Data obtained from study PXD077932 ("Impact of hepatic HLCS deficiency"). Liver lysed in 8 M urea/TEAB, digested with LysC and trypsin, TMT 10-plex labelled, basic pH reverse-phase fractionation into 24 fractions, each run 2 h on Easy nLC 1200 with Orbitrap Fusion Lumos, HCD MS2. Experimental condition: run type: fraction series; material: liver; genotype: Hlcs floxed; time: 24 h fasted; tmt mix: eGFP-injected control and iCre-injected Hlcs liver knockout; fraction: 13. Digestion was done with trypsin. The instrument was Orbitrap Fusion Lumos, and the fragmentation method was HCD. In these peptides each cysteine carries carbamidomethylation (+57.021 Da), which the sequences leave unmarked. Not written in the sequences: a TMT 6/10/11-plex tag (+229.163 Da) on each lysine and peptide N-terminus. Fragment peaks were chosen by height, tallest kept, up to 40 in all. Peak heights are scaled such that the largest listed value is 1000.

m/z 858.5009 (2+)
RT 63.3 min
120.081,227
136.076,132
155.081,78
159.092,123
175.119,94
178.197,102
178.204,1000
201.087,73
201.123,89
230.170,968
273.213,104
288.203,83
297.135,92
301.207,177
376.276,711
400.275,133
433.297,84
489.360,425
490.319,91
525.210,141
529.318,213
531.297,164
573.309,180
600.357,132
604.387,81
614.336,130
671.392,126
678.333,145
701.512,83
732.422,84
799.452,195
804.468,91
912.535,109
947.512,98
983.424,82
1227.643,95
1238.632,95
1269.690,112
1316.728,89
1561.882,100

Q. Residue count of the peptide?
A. Length: 12 residues.

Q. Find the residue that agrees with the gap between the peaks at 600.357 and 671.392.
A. Measured gap 71.035 versus residue mass 71.037: a match to alanine (A).

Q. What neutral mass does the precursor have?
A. 1714.987 Da, obtained as 2 × (m/z − 1.00728).

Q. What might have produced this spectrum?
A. AVEAAQLAEDLK [very high, 99%]

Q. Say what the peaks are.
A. 230.170 tag ion; 273.213 a1; 301.207 b1; 376.276 y1; 400.275 b2; 489.360 y2; 529.318 b3; 600.357 b4; 604.387 y3; 671.392 b5; 799.452 b6; 804.468 y5; 912.535 b7; 1227.643 b10; 1316.728 y10

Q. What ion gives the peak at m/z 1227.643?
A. The ion observed at m/z 1227.643 is b10. It represents the first 10 residues (AVEAAQLAED), charge 1+.